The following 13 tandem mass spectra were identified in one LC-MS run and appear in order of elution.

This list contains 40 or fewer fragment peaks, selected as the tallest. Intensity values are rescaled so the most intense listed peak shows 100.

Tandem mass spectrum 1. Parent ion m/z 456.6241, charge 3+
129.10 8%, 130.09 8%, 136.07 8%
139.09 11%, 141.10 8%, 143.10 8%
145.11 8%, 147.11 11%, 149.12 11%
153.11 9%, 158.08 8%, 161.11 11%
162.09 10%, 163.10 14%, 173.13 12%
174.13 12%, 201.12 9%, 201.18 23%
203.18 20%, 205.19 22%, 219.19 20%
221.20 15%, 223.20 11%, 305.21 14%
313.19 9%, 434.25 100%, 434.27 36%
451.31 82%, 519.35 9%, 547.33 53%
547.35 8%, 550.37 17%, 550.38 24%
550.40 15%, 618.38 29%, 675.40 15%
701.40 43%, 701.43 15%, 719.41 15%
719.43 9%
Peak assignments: {"b1": 434.25, "y1": 451.31, "b2": 547.33, "b4-H2O": 701.40, "b3": 618.38, "y2": 550.38, "cleaved tag": 305.21, "a2": 519.35, "b4": 719.43}
Peptide matches: {"(+304.21)-EIATVVK(+304.21)": 0.99}

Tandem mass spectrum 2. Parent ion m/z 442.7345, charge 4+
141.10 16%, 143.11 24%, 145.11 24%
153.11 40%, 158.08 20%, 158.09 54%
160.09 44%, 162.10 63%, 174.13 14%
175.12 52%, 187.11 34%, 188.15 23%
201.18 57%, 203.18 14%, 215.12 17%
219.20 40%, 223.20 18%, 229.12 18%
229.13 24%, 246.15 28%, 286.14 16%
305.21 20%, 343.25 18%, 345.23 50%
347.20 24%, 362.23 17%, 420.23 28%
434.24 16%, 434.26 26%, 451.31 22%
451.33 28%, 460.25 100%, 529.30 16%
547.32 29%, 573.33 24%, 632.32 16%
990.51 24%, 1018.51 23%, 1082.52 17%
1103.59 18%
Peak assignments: {"y4": 460.25, "y1-NH3": 158.09, "y1": 175.12, "y3": 345.23, "y2": 246.15, "b1": 434.26, "y2-NH3": 229.13, "y5": 573.33, "b6-CH4SO": 1018.51, "cleaved tag": 305.21, "b6": 1082.52, "b3-CH4SO": 632.32}
Peptide matches: {"(+304.21)-EM(+15.99)DRETLIDVAR": 0.99}

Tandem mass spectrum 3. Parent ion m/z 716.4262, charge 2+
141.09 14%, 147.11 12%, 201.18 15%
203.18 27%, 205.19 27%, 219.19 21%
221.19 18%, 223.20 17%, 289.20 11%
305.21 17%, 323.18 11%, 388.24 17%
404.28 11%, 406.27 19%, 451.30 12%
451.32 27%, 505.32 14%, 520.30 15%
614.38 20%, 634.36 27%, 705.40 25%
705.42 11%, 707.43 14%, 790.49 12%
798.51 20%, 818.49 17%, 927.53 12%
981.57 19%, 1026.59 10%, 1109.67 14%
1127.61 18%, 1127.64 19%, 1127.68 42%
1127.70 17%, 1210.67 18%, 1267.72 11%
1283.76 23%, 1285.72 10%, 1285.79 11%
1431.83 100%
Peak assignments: {"b3": 634.36, "y1": 451.32, "b4": 705.40, "y4": 798.51, "y2": 614.38, "b6": 981.57, "b1": 406.27, "cleaved tag": 305.21, "b5": 818.49, "p-H2O(2+)": 707.43, "y5": 927.53, "a5": 790.49, "y6": 1026.59}
Peptide matches: {"(+304.21)-TVEALYK(+304.21)": 0.90}

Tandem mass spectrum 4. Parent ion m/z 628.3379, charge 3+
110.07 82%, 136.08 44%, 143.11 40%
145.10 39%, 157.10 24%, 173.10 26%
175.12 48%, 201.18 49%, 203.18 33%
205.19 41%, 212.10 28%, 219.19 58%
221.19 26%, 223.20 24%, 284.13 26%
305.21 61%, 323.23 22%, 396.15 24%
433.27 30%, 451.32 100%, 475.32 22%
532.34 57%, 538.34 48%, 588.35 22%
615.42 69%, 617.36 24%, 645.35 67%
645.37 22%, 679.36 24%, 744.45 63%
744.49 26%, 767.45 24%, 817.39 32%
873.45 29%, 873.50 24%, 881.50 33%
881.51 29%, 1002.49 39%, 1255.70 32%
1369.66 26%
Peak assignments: {"y1": 451.32, "cleaved tag": 305.21, "b2": 532.34, "y2": 538.34, "b1": 433.27, "b3": 679.36}
Peptide matches: {"(+304.21)-QVM(+15.99)M(+15.99)FSATLSK(+304.21)": 0.95}

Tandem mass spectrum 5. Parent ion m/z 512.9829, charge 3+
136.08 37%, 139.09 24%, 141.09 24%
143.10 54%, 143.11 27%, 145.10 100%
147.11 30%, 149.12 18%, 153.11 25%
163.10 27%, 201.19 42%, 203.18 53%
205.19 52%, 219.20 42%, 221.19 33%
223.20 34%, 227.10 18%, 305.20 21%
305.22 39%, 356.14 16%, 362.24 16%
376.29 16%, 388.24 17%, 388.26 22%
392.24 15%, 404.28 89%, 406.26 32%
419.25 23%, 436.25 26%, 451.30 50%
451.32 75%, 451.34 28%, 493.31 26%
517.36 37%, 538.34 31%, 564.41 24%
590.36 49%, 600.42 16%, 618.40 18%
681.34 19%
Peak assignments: {"b1": 404.28, "y1": 451.32, "b2": 517.36, "y2": 564.41, "b3": 618.40, "a1": 376.29}
Peptide matches: {"(+304.21)-VITPEEIK(+304.21)": 0.98}

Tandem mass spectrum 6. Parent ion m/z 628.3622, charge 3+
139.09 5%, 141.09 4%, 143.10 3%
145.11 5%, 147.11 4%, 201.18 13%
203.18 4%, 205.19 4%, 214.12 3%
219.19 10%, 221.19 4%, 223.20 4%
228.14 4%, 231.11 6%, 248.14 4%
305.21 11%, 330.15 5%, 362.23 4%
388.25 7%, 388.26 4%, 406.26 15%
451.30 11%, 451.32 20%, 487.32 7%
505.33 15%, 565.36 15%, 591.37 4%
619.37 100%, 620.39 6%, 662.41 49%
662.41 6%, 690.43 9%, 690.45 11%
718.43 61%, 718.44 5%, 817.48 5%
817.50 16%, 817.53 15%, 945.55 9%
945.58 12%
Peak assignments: {"b3": 619.37, "y1": 451.32, "b5": 817.50, "b2": 505.33, "y2": 565.36, "b1": 406.26, "b6": 945.58, "cleaved tag": 305.21, "b2-H2O": 487.32, "y3": 662.41, "b4": 718.44, "a3": 591.37}
Peptide matches: {"(+304.21)-TVNVVQFEPNK(+304.21)": 0.99}

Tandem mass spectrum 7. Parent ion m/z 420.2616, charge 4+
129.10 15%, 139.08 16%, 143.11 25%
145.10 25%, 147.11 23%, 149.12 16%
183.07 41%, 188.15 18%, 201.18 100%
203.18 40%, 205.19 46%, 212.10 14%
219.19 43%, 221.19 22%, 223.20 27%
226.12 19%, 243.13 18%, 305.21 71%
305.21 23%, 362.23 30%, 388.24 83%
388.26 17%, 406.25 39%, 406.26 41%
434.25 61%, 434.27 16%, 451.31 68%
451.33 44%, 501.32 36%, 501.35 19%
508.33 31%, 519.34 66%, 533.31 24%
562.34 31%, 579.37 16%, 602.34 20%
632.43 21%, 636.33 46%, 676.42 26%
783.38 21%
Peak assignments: {"cleaved tag": 305.21, "y1": 451.31, "b2": 519.34, "b1": 406.26, "b2-H2O": 501.32, "y2-NH3": 562.34, "y3": 676.42, "b3": 632.43, "y2": 579.37}
Peptide matches: {"(+304.21)-TLIEAGLPQK(+304.21)": 0.99}

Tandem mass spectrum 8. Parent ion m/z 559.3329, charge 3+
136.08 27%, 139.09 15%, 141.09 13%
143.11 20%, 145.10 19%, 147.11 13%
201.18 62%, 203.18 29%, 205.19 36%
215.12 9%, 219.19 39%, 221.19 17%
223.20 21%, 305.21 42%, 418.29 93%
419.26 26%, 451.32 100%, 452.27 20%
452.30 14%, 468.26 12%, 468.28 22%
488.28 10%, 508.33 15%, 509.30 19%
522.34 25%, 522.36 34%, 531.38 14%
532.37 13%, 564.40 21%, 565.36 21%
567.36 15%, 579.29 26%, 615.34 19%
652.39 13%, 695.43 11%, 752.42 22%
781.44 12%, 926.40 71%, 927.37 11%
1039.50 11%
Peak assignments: {"y1": 451.32, "imm Y": 136.08, "b1": 468.28, "y2": 564.40, "b2": 615.34}
Peptide matches: {"(+304.21)-YFVGNQVLK(+304.21)": 0.95}

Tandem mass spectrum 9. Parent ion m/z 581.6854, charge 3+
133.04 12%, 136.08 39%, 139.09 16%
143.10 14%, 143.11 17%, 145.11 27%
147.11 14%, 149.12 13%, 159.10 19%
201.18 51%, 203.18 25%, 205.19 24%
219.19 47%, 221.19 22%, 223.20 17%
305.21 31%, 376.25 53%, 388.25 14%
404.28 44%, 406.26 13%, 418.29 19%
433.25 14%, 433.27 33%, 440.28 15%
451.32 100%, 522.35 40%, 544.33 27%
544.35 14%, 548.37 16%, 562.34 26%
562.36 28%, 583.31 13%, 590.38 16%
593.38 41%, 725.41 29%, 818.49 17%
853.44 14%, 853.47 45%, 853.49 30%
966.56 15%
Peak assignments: {"y1": 451.32, "b5": 853.47, "b1": 404.28, "y3": 593.38, "y2": 522.35, "imm Y": 136.08, "cleaved tag": 305.21, "b4": 725.41, "b3": 562.36, "b3-H2O": 544.33, "b6": 966.56}
Peptide matches: {"(+304.21)-VGTYQLAIAAK(+304.21)": 0.99}

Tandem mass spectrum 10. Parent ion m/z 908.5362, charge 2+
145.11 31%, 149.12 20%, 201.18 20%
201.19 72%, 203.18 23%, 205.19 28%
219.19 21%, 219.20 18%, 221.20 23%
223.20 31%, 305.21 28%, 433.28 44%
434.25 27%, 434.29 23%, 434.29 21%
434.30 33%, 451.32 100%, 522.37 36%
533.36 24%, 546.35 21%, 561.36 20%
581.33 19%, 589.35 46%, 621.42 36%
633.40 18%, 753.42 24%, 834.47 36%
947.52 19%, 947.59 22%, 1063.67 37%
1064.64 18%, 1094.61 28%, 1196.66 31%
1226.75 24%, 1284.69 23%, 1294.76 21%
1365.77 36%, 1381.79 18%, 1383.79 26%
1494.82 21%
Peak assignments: {"y1": 451.32, "b5": 834.47, "y3": 621.42, "b10": 1365.77, "cleaved tag": 305.21, "b7": 1094.61, "y1-NH3": 434.29}
Peptide matches: {"(+304.21)-LQSSNIFTVAK(+304.21)": 0.98}

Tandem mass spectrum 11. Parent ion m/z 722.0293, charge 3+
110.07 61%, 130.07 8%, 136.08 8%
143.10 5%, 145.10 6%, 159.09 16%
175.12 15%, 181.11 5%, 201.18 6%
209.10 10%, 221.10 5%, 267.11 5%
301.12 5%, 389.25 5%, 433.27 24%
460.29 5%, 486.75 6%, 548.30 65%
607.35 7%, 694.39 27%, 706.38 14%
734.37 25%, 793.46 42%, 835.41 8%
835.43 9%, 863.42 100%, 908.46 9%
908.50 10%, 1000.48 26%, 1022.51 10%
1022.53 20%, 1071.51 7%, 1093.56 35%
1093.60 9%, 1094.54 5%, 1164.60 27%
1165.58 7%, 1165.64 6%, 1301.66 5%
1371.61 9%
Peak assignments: {"b4": 863.42, "b2": 548.30, "imm H": 110.07, "y7": 793.46, "y10": 1093.56, "y11": 1164.60, "y6": 694.39, "b5": 1000.48, "b3": 734.37, "b1": 433.27, "y9": 1022.53, "imm W": 159.09, "y1": 175.12, "a3": 706.38, "internal HA": 209.10, "b9": 1371.61, "b6": 1071.51, "y5": 607.35, "internal HA-CO": 181.11, "y12": 1301.66, "internal EH": 267.11, "y3": 389.25, "y4": 460.29}
Peptide matches: {"(+304.21)-QDWEHAANDVSFATIR": 0.99}

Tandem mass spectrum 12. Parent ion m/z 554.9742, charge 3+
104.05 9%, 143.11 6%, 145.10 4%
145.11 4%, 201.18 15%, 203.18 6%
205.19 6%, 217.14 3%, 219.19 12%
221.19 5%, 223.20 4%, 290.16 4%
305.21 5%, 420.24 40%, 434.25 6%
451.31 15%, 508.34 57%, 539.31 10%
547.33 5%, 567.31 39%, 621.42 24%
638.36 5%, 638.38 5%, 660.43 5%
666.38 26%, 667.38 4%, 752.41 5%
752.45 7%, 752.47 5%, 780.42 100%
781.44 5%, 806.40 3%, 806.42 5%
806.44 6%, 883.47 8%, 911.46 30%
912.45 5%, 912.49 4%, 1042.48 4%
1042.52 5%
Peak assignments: {"b4": 780.42, "y2": 508.34, "b1": 420.24, "b2": 567.31, "b5": 911.46, "b3": 666.38, "y3": 621.42, "y1": 451.31, "a2": 539.31, "imm M": 104.05, "a5": 883.47, "a3": 638.38, "y4": 752.47, "cleaved tag": 305.21, "b6": 1042.52, "b3+i": 667.38}
Peptide matches: {"(+304.21)-DFVNMMLGK(+304.21)": 0.99}

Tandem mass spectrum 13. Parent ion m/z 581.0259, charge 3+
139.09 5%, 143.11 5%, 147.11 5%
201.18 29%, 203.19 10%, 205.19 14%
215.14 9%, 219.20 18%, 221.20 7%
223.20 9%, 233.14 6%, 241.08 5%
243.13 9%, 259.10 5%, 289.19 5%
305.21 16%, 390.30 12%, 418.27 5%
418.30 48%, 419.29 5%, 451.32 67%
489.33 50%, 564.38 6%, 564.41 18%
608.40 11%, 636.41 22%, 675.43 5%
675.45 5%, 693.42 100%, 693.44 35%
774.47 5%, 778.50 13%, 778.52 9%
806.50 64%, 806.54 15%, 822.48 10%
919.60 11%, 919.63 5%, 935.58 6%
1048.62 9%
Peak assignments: {"b4": 693.42, "y1": 451.32, "b5": 806.50, "b2": 489.33, "b1": 418.30, "y3": 693.44, "b3": 636.41, "y2": 564.41, "cleaved tag": 305.21, "a1": 390.30, "b6": 919.60, "a3": 608.40, "y4": 822.48, "internal LE": 243.13, "b7": 1048.62, "y5": 935.58, "y3-H2O": 675.43}
Peptide matches: {"(+304.21)-LAFGLLEELK(+304.21)": 0.99}

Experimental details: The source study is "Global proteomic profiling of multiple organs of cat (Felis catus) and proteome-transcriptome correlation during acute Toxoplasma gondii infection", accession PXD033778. The sample is from Felis catus. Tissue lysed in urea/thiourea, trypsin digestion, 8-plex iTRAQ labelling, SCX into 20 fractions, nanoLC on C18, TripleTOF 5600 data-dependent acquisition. Sample conditions: time: 7 days post-infection. Protein cleavage by trypsin. The instrument used was TripleTOF 5600.